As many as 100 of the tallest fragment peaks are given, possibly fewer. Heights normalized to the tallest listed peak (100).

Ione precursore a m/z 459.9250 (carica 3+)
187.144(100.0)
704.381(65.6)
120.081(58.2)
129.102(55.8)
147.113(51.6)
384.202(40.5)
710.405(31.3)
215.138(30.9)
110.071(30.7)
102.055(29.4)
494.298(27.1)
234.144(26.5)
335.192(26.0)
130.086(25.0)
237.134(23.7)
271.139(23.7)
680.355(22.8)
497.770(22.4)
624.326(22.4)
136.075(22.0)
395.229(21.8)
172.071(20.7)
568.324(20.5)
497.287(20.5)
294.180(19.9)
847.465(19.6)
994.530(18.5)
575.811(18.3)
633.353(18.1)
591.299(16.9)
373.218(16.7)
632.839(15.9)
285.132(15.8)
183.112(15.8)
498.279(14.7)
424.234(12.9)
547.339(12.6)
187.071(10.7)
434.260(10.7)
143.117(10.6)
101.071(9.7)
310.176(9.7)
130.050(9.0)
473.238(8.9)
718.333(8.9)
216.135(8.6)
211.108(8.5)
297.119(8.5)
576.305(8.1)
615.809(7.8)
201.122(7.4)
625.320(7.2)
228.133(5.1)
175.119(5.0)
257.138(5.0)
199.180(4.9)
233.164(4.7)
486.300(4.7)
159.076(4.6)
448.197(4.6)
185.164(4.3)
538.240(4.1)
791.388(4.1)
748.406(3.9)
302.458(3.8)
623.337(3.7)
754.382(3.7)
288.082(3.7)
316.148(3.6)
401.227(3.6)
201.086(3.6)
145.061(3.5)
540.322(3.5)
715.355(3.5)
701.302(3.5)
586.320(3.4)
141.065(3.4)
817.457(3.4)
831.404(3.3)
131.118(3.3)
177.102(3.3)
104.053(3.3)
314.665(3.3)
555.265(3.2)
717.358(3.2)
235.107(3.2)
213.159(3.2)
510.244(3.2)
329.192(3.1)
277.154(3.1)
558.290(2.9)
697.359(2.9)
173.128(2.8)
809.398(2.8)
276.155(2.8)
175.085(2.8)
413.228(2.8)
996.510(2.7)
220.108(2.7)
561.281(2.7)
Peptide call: INGVFHYIVTSK (0.90)
Theoretical neutral mass: 1376.7452 Da
Mass error: +5.8 ppm
Explained intensity: 43%
Cleavages seen: 10 of 11
Neutral mass: 1376.753 Da
Order taken from the database: G3-V4
Ions assigned:
Imm-F 120.08
y_1-H2O 129.10
y_1 147.11
int VFH 384.20
y_6 710.41
Imm-H 110.07
y_2 234.14
y_3 335.19
y_1-NH3 130.09
int NGV 271.14
y_8^2 497.77
y_11-NH3^2 624.33
Imm-Y 136.08
y_7 847.47
y_8 994.53
y_10^2 575.81
y_11^2 632.84
y_7^2 424.23
y_5 547.34
y_4 434.26
y_2-H2O 216.14
b_2-NH3 211.11
b_2 228.13
int FHY 448.20
b_7 831.40
int FHYI 561.28

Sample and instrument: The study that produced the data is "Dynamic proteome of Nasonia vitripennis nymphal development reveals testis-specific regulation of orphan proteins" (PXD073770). Sample origin: Nasonia vitripennis. The sample was digested using trypsin. Instrument of acquisition: Q Exactive HF.